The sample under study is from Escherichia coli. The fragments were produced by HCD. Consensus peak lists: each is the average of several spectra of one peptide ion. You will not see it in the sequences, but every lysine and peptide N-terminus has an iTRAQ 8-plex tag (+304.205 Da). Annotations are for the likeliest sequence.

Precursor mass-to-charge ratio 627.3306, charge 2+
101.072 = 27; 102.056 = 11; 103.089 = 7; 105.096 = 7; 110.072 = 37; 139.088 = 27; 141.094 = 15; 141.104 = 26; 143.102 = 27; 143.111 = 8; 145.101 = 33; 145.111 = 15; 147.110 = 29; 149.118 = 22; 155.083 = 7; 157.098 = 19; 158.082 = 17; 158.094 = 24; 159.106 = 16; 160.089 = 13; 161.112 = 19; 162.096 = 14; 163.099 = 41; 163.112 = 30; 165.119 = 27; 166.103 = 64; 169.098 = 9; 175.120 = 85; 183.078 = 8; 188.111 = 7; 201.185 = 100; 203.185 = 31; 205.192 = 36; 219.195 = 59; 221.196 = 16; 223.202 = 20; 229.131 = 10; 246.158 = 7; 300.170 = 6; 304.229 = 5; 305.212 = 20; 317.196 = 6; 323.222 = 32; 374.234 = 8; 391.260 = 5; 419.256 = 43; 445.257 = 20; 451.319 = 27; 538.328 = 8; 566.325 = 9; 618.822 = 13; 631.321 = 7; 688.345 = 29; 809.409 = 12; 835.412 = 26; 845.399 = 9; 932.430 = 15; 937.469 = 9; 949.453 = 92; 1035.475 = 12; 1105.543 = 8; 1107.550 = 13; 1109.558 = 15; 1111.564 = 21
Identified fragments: 175.120 = y1 +R; 246.158 = y2 +A; 317.196 = y3 +A; 445.257 = y4 +Q; 631.321 = y6 +GE; 688.345 = y7 +G; 835.412 = y8 +F; 419.256 = b1 +N; 566.325 = b2 +F; 809.409 = b5 +GGE; 937.469 = b6 +Q; 158.094 = y1-NH3; 229.131 = y2-NH3; 300.170 = y3-NH3; 391.260 = a1; 538.328 = a2; 618.822 = prec-NH3 2+; 101.072 = imm. Q; 102.056 = imm. E; 305.212 = cleaved tag
Candidate peptides:
1) NFGGEQAAR (high)
Modified residues: only the fixed ones
Formula: C46[13C]7H84N17[15N]O17
Monoisotopic mass: 1252.6467 Da
Share of listed intensity explained: 26%
Cleavages seen: 7 of 8
Source protein: Succinate dehydrogenase flavoprotein subunit (sdhA, P0AC41)
Taxon: Escherichia coli
Residues the ladder does not order: G4-E5